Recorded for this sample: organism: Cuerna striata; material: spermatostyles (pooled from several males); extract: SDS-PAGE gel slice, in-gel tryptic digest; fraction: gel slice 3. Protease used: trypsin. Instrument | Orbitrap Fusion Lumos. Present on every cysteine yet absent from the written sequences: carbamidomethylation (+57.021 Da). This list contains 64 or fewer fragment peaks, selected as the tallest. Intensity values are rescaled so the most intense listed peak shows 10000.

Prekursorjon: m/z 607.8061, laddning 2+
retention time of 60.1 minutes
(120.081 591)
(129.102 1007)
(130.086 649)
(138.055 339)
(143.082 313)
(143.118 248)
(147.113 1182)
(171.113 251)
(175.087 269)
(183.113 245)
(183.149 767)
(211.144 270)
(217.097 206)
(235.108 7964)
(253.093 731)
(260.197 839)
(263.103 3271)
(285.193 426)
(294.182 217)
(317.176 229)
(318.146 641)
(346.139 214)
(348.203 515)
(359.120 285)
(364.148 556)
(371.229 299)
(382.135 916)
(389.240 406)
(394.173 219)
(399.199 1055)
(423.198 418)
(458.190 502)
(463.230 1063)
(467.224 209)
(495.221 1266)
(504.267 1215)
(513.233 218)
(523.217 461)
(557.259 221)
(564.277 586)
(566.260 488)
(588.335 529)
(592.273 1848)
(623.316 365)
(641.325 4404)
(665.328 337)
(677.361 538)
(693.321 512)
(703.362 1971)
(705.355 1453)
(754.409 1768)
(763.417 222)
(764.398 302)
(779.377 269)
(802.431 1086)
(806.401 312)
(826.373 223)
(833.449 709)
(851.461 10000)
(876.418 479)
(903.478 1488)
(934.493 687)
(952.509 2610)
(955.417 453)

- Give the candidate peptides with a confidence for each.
  DFTPIHDELK
How sure: 99%

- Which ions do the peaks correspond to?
  y1	147.113
y2	260.197
y3	389.240
y4	504.267
y5	641.325
y6	754.409
y7	851.461
y8	952.509
b2	263.103
b3	364.148
b7	826.373
b8	955.417
y1-H2O	129.102
y1-NH3	130.086
y3-H2O	371.229
y5-H2O	623.316
y7-H2O	833.449
y8-H2O	934.493
b3-H2O	346.139
a2	235.108
PI-CO internal	183.149
PI internal	211.144
HD internal	253.093
PIH internal	348.203
HDE internal	382.135
PIHD internal	463.230
IHDE internal	495.221
PIHDE internal	592.273
PIHDEL internal	705.355
imm F	120.081

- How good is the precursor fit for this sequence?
  Theory gives m/z 607.8062; the error is then -0.2 ppm.

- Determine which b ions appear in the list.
  b2, b3, b7 and b8.

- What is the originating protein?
  Transferrin-like domain-containing protein (g.39936, A0A1B6FGR9, Cuerna arida), residues 286 to 295; the same sequence is also encoded elsewhere (other genes: 2).

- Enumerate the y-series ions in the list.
  y1, y2, y3, y4, y5, y6, y7 and y8.